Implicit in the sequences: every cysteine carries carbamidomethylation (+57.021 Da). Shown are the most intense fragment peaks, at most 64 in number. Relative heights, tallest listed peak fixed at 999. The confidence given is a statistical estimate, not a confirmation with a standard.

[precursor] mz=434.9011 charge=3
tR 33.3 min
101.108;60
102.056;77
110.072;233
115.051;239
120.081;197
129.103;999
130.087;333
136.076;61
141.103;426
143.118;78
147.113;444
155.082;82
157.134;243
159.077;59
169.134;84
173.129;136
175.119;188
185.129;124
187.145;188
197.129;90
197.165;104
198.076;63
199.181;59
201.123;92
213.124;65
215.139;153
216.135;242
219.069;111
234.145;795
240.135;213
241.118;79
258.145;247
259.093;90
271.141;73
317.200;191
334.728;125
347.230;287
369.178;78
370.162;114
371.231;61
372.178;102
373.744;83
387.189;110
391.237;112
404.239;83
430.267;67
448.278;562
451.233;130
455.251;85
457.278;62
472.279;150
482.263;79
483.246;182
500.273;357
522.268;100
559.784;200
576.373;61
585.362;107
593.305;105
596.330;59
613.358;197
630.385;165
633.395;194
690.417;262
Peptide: LAPGEK[+114.0429]AAFER (85%); else LEKELASQQEK (5%)
Mods: a diglycine remnant of ubiquitin on K6
Error: +6.6 ppm
Bond coverage: 5 of 10
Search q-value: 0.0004
Protein match: Zinc finger HIT domain-containing protein 2 (ZNHIT2, Q9UHR6)
Residues: 102-112
Protein's organism: Homo sapiens
Explained peaks (best match): a2 157.134, y9^2 559.784, imm F 120.081, y1 175.119, y3 451.233, b2 185.129, y5 593.305, y4 522.268, imm E 102.056

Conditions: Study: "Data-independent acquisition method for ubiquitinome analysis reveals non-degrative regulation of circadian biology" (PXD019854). In terms of species, the sample is from Homo sapiens. Enzyme used for proteolysis: trypsin. Data were collected with HCD fragmentation on Q Exactive.